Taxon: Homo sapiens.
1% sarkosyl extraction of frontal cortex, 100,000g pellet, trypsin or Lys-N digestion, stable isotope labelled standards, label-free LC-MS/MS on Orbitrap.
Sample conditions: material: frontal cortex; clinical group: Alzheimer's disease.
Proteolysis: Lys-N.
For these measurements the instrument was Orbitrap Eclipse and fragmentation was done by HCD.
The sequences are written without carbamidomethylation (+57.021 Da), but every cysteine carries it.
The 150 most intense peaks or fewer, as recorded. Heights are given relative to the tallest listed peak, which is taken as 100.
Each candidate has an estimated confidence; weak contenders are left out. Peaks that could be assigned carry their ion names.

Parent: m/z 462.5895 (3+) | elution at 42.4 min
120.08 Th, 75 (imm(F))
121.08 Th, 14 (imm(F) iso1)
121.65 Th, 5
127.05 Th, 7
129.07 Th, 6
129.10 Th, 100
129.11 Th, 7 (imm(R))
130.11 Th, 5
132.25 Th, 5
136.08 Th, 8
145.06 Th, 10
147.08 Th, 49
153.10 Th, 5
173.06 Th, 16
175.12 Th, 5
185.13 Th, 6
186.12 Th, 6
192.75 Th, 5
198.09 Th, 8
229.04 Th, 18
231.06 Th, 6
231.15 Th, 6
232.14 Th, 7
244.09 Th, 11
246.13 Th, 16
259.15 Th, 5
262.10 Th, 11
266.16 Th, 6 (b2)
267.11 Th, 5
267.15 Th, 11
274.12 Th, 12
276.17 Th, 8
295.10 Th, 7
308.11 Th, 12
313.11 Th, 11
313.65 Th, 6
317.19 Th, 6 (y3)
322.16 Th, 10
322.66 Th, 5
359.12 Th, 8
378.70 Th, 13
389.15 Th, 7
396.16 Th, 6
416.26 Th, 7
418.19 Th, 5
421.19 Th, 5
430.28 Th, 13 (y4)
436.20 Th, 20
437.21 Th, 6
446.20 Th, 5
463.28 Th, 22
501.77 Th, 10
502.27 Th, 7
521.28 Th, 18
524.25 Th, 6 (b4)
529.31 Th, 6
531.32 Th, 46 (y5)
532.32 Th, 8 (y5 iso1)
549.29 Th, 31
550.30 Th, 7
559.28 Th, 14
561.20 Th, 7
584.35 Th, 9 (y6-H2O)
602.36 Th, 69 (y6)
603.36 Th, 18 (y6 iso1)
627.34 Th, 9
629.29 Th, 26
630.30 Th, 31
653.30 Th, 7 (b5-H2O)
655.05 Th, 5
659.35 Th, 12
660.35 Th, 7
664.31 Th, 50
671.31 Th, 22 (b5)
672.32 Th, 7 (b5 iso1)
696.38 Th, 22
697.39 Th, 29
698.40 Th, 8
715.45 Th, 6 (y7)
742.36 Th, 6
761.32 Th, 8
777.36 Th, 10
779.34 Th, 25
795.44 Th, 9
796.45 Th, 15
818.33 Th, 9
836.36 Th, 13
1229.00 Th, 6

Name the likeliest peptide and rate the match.
#1 KHEEFIATIRAA (prob. 99%)

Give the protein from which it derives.
Zinc finger C2HC domain-containing protein 1A (ZC2HC1A, Q96GY0), residues 83 to 94.